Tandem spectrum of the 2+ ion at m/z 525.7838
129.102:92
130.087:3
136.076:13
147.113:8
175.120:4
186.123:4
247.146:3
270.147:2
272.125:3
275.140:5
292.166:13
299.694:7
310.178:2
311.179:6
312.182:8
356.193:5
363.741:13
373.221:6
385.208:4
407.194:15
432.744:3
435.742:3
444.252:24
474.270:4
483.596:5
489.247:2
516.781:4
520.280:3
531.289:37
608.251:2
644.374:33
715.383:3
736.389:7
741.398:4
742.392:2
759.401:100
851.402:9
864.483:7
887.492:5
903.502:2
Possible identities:
  YKDIGTPTR - 0.99
Modifications: none; Theoretical neutral mass: 1049.5506 Da; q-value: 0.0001
Fragment annotation: 136.08 imm Y; 175.12 y1; 275.14 b2-NH3; 292.17 b2; 356.19 y3-NH3; 373.22 y3; 407.19 b3; 435.74 y8-NH3++; 444.25 y8++; 474.27 y4; 516.78 precursor-H2O++; 520.28 b4; 531.29 y5; 644.37 y6; 741.40 y7-H2O; 759.40 y7; 887.49 y8

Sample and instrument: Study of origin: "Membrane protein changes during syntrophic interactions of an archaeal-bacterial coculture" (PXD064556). The study's record names Nitratidesulfovibrio vulgaris str. Hildenborough and Methanococcus maripaludis S2. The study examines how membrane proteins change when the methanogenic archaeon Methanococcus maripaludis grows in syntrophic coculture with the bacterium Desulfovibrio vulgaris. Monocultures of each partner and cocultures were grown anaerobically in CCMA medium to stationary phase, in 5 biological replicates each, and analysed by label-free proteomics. The sample: treatment: monoculture; material: whole cells; medium: CCMA medium, anaerobic, 37 °C; time: stationary phase. Protease for the digest: trypsin. Tandem mass spectra were obtained on Orbitrap Exploris 480 by means of HCD fragmentation.